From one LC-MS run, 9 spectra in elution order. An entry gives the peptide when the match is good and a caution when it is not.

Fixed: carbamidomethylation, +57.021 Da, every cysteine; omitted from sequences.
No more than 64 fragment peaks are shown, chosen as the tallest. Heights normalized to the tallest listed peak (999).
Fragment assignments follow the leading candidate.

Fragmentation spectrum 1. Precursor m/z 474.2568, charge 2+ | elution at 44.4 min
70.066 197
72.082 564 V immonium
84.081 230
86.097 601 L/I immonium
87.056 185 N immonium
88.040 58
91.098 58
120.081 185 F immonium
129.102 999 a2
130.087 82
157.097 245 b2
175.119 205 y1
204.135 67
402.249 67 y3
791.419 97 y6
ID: GVNFQNLR
Assignment confidence: 0.85
Alternatives: something else, probability 0.15

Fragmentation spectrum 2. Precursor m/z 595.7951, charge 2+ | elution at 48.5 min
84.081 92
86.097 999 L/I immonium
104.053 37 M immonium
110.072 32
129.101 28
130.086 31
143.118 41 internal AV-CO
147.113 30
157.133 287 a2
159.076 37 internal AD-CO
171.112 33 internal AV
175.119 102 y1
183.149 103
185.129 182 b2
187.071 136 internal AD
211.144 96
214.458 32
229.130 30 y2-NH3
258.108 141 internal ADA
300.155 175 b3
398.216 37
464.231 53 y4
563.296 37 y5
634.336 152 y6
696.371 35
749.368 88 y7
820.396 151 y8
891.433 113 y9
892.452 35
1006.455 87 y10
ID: LADAADAVSMAR
Assignment confidence: 0.90
Alternatives: LADAADAVAM(ox)AR, probability 0.05

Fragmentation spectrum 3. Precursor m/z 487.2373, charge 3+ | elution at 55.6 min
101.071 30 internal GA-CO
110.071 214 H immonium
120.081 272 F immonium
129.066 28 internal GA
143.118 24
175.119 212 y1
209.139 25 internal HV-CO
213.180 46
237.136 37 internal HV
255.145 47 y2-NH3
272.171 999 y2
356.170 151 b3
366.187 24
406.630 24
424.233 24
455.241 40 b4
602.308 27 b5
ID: FAHVFLDGADDPR
Assignment confidence: 0.90

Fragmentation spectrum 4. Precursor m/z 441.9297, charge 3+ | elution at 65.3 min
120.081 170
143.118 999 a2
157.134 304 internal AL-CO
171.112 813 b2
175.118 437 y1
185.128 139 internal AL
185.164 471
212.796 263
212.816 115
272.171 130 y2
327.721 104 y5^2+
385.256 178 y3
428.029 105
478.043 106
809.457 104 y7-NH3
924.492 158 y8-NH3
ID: VALVDGDLRLPR
Assignment confidence: 0.90

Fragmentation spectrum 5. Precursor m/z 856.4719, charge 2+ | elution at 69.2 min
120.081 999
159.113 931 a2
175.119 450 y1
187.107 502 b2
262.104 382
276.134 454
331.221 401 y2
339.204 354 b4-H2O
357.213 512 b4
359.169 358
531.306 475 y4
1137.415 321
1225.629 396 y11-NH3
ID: SVIGLPEGTVLDAERR
Assignment confidence: 0.90

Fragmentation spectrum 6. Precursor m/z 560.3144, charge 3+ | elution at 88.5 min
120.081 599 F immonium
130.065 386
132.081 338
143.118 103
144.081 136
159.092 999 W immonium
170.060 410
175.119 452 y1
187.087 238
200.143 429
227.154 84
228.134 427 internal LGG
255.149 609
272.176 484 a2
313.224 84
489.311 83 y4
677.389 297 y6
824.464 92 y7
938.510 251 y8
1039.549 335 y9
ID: WLGGLLTNFSTVSKR
Assignment confidence: 0.90

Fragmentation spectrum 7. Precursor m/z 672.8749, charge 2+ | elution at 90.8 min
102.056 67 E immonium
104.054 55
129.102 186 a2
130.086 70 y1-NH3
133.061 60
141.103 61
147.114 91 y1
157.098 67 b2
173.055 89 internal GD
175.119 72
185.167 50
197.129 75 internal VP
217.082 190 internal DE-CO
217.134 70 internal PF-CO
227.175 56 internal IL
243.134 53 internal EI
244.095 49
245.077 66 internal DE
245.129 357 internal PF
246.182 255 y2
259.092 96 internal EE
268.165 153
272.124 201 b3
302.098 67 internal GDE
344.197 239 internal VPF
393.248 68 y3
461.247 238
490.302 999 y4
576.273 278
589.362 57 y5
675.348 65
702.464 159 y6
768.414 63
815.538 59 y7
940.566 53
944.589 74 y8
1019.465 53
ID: VGDEEILVPFVK
Assignment confidence: 0.99

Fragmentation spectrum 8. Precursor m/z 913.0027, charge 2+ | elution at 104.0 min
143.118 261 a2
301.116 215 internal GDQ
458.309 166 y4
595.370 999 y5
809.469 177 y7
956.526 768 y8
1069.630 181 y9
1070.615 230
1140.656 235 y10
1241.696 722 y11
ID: AVGDQLTAIFVDHGLLR
Assignment confidence: 0.90

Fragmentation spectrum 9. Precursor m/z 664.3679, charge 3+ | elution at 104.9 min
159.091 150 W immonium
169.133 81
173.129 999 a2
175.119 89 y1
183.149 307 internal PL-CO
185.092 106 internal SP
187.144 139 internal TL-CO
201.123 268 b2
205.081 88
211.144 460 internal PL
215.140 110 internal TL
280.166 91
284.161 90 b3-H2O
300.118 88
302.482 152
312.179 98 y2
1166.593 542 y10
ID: TVTLSPLLPVWNAMGVHR
Assignment confidence: 0.60
Alternatives: something else, probability 0.40

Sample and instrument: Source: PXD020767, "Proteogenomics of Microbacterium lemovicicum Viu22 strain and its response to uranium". The sample analysed here came from Microbacterium sp. LEw-1055. Shotgun proteomics of the bacterium Microbacterium lemovicicum Viu22 exposed to 10 µM uranyl nitrate versus an untreated control, sampled at 30 min, 4 h and 24 h. Proteins were identified against a database derived from the strain's complete genome. Sample conditions: strain: Viu22. Enzyme used for proteolysis: trypsin. The spectra were recorded on Q Exactive HF.